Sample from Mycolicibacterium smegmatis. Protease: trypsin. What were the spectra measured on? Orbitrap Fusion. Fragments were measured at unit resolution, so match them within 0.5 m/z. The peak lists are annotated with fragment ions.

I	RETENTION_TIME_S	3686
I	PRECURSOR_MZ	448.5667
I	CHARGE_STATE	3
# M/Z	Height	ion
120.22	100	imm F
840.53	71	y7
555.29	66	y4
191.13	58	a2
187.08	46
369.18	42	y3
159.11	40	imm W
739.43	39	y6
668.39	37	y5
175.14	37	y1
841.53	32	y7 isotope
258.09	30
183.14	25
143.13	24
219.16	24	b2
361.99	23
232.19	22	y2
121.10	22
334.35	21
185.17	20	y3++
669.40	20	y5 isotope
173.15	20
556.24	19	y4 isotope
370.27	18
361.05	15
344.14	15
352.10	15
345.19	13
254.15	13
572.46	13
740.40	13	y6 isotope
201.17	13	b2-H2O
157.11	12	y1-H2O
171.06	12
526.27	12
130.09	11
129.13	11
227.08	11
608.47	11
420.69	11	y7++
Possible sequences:
#1 FADAVTAIWHGR - 0.99
Modified residues: none; Chemical formula: C62H90N18O16; Precursor error: +0.0 ppm; Share of listed intensity explained: 64%; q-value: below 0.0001; From protein: NAD-specific glutamate dehydrogenase (gdh, A0R1C2); Organism: Mycolicibacterium smegmatis; Precursor neutral mass: 1342.678 Da